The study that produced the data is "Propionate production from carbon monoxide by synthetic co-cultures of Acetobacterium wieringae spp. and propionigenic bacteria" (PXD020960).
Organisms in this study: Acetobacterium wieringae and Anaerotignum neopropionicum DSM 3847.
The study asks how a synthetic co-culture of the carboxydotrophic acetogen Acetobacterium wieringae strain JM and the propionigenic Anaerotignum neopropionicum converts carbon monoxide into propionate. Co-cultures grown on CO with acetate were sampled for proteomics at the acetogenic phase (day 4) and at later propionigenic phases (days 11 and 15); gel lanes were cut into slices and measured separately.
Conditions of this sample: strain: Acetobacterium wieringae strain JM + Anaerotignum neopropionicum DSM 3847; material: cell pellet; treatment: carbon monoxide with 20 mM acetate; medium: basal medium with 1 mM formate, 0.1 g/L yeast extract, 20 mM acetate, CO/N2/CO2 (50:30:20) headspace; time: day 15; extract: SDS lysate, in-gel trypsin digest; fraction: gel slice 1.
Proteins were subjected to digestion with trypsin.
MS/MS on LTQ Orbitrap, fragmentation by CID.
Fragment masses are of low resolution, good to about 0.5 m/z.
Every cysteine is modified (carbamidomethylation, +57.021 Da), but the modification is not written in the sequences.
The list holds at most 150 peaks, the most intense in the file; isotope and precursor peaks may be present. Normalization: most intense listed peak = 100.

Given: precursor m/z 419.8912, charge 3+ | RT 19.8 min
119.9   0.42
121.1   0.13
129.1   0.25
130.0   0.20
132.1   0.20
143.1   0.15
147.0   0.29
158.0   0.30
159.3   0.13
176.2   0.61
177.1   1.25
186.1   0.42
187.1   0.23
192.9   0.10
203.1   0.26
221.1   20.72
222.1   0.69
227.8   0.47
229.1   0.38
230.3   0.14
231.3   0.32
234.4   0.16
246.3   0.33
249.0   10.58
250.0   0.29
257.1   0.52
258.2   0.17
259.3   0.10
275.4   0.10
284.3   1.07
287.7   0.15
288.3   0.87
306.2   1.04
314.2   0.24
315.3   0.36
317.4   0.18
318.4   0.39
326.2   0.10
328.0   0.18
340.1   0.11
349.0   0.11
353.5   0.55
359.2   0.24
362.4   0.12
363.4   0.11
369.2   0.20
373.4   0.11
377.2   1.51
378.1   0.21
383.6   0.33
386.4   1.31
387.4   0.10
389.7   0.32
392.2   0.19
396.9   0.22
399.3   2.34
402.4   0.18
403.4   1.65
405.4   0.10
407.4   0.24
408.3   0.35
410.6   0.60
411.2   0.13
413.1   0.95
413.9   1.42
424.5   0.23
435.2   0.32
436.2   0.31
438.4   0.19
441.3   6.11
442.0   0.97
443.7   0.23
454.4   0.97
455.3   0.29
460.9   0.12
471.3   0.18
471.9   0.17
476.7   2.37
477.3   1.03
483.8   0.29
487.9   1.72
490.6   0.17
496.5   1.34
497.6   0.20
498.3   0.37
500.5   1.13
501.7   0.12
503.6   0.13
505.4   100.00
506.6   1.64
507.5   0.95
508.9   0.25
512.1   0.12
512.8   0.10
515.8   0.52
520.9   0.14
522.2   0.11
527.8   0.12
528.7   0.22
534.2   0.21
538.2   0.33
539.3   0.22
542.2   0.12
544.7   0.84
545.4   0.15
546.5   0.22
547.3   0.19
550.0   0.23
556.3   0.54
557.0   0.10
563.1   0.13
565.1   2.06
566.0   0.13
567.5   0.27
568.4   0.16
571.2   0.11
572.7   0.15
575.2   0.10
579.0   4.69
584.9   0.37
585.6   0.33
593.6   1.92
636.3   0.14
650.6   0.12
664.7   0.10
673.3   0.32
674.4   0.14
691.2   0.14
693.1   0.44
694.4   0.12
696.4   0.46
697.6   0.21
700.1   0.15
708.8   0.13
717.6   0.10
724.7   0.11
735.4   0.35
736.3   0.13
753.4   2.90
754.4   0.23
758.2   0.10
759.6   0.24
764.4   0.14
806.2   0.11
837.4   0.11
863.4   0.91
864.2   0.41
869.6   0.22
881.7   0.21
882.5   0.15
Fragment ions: 221.1 (a2); 249.0 (b2); 441.3 (y9++); 476.7 (y10++); 505.4 (y11++ or b6); 579.0 (y12++); 753.4 (y7); 754.4 (y7 M+1)
Call: TFGAGAGEIHAVK - confident, 99%
Modified residues: none
Calculated monoisotopic mass: 1256.6513 Da
Precursor error: +0.3 ppm
Intensity explained: 72%
Bond coverage: 5 of 12
Source protein: Methionine import ATP-binding protein MetN (metN_2, A0A136WE88)
Position in protein: 10-22
Order taken from the database: G5-A6, G7-K13